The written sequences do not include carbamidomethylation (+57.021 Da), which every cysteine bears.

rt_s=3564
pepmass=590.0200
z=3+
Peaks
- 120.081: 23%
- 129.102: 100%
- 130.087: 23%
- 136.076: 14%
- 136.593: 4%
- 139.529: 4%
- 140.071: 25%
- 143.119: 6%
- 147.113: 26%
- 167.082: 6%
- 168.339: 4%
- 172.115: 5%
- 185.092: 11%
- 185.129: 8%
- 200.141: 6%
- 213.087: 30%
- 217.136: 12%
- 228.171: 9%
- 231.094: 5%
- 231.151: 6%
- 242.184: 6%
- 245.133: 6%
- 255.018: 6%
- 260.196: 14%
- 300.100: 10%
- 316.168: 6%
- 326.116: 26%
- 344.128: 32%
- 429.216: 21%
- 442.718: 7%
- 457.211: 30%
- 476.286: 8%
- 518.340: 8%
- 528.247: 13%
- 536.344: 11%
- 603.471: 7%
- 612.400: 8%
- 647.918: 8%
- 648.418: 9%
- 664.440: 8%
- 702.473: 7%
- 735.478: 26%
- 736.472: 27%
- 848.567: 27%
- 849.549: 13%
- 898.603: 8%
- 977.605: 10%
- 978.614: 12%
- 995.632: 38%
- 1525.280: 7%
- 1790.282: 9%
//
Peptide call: ETMLAVKFIAKYILK
Probability: 0.99
Competing matches: none found
Chemical formula: C85H142N18O20S
Calculated monoisotopic mass: 1767.0369 Da
Explained intensity: 65%
Bond coverage: 8 of 14
Precursor neutral mass: 1767.038 Da
Stretches of unproven order: E1-T2, M3-K7, Y12-I13
Matched peaks:
m/z 120.08: imm. F
m/z 129.10: y1-H2O+
m/z 130.09: y1-NH3+
m/z 136.08: imm. Y
m/z 147.11: y1+
m/z 185.13: LA internal
m/z 200.14: AK internal
m/z 213.09: b2-H2O+
m/z 217.14: ML-CO internal
m/z 228.17: VK internal
m/z 231.09: b2+
m/z 242.18: y2-H2O+
m/z 245.13: ML internal
m/z 260.20: y2+
m/z 316.17: MLA internal
m/z 344.13: b3-H2O+
m/z 457.21: b4-H2O+
m/z 476.29: IAKY internal
m/z 528.25: b5-H2O+
m/z 536.34: y4+
m/z 664.44: y5+
m/z 735.48: y6+
m/z 848.57: y7+
m/z 978.61: y8-NH3+
m/z 995.63: y8+

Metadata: This sample is of Homo sapiens origin. Digestion was done with trypsin. Precursors were fragmented using HCD.